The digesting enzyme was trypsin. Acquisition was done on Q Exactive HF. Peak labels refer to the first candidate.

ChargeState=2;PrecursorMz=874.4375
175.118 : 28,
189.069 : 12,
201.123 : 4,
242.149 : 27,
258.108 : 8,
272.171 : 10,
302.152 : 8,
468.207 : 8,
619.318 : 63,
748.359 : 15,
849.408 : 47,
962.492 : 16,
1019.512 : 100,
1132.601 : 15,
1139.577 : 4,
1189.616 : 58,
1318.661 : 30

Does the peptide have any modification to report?
No modification to report.

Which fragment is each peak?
{"175.118": "y(1) +R", "619.318": "y(5)", "748.359": "y(6) +E", "849.408": "y(7) +T", "962.492": "y(8) +L", "1019.512": "y(9) +G", "1132.601": "y(10) +L", "1189.616": "y(11) +G", "1318.661": "y(12) +E", "189.069": "b(2) +GM", "302.152": "b(3) +L", "242.149": "internal LQ", "258.108": "internal QE"}

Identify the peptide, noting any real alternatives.
GMLQEGLGLTEPEAFR (99%)

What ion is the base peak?
At m/z 1019.512 the ion is y(9), which denotes the last 9 residues (GLTEPEAFR), charge 1+.

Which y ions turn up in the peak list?
y1, y5, y6, y7, y8, y9, y10, y11 and y12.

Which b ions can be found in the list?
b2 and b3.